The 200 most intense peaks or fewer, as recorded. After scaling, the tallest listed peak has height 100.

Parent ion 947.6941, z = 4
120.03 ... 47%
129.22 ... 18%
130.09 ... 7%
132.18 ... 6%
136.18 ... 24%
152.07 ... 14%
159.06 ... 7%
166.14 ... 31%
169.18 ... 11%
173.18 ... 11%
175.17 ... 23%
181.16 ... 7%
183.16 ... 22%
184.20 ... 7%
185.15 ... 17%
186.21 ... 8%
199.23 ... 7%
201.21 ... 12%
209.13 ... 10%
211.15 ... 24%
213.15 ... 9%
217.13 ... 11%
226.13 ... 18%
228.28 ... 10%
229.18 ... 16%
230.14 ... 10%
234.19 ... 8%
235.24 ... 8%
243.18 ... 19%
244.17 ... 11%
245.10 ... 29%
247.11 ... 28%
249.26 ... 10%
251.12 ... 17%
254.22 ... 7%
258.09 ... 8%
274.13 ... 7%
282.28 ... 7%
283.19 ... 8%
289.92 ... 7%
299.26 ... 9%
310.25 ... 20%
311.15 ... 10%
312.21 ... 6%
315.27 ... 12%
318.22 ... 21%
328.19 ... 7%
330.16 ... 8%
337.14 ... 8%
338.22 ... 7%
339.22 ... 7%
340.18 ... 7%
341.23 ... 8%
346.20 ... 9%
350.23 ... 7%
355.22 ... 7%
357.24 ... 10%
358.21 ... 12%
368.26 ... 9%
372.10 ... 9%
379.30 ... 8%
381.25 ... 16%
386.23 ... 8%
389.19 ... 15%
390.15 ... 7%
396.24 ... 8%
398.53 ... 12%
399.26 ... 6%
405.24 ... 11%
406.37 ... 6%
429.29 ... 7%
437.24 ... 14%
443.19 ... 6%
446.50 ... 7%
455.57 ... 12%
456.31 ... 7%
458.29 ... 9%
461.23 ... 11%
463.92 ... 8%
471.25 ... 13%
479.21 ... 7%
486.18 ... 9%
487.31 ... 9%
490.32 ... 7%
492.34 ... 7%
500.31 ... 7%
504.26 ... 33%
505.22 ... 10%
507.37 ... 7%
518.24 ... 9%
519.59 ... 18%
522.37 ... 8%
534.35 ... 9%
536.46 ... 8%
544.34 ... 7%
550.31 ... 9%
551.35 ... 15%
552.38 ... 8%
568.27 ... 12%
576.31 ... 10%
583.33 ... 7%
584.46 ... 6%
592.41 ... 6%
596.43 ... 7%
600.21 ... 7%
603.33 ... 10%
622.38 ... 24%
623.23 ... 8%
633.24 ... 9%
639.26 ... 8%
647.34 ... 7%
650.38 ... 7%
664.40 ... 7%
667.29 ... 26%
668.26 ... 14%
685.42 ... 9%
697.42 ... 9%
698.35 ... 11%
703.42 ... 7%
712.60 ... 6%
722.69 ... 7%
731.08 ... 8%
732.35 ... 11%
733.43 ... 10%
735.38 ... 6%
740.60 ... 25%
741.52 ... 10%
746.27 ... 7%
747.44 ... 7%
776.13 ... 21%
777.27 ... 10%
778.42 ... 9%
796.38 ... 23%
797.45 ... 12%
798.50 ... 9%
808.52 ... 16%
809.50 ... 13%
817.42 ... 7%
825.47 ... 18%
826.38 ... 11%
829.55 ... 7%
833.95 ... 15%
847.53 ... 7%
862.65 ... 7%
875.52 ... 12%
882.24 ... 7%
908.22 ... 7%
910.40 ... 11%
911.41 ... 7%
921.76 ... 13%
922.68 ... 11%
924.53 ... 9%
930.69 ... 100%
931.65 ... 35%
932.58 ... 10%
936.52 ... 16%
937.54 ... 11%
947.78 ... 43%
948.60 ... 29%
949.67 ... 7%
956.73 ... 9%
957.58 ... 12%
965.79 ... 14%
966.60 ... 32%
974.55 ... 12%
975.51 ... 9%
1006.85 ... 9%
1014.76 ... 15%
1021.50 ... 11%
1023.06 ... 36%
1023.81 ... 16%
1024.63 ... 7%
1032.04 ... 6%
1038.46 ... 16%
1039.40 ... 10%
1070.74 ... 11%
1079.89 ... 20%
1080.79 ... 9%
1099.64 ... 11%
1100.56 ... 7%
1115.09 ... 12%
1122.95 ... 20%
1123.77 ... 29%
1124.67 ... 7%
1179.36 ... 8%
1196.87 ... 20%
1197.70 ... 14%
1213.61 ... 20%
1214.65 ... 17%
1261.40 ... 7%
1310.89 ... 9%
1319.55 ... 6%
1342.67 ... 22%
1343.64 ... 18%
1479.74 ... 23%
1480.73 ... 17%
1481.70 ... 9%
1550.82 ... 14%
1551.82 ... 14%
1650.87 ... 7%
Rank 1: VM[+15.9949]AADYENQLDEFSLDAPIVAHENYQWANYVR (confidence 0.99)
Elemental formula: C169H243N43O55S | Monoisotopic mass: 3786.7260 Da | Matched intensity: 31% | Bonds covered: 23 of 31 | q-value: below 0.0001 | Organism: Escherichia coli | Precursor neutral mass: 3786.747 Da | Order not shown by the fragments: V1-M2, L10-F13, S14-L15, D16-A17, P18-V20
Fragment matches: 120.03 [F immonium] | 136.18 [Y immonium] | 159.06 [W immonium] | 175.17 [y1] | 229.18 [b2-H2O] | 247.11 [b2] | 274.13 [y2] | 318.22 [b3] | 389.19 [b4] | 437.24 [y3] | 504.26 [b5] | 505.22 [b5 isotope] | 534.35 [y4-NH3] | 551.35 [y4] | 622.38 [y5] | 623.23 [y5 isotope] | 667.29 [b6] | 668.26 [b6 isotope] | 796.38 [b7] | 797.45 [b7 isotope] | 808.52 [y6] | 910.40 [b8] | 911.41 [b8 isotope] | 930.69 [y15 2+] | 936.52 [y7] | 937.54 [y7 isotope] | 1023.06 [y17 2+] | 1038.46 [b9] | 1039.40 [b9 isotope] | 1099.64 [y8] | 1100.56 [y8 isotope] | 1123.77 [y19 2+] | 1213.61 [y9] | 1214.65 [y9 isotope] | 1342.67 [y10] | 1343.64 [y10 isotope] | 1479.74 [y11] | 1480.73 [y11 isotope] | 1550.82 [y12] | 1551.82 [y12 isotope]

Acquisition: Source organism: Escherichia coli. The sample: material: cell pellet; medium: Mueller-Hinton II broth; time: overnight culture. Cleaved with trypsin. Instrument: Orbitrap Fusion Lumos (fragmentation by HCD). MS2 resolution: low (0.5 m/z tolerance).